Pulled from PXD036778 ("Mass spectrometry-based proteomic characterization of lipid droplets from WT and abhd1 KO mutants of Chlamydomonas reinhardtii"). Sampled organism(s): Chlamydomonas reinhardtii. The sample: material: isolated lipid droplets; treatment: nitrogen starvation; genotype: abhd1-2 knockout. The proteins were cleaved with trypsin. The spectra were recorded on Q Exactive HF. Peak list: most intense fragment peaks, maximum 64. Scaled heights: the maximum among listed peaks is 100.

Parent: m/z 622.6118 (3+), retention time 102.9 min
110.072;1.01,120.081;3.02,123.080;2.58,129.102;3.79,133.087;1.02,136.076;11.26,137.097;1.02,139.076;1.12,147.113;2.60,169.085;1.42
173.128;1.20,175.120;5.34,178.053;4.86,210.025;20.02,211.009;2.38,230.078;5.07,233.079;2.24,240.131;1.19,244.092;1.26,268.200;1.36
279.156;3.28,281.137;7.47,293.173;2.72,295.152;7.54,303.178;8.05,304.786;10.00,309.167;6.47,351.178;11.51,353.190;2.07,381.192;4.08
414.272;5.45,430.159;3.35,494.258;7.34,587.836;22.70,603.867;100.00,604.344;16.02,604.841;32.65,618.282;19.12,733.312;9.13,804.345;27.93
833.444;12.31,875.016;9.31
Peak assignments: 136.08 imm. Y, 175.12 y1, 230.08 b2, 303.18 y2, 430.16 b4, 618.28 y5, 733.31 y6, 804.35 y7
Call: DNAEIDQLYADAEDQR (prob. 90%)
Modified residues: none
Molecular formula: C76H116N22O33
Theoretical neutral mass: 1864.8075 Da
Mass error: +3.2 ppm
Matched intensity: 22%
Bonds covered: 7 of 15
Neutral mass: 1864.814 Da
Order not shown by the fragments: D1-N2, A3-E4, I5-Y9, A12-D14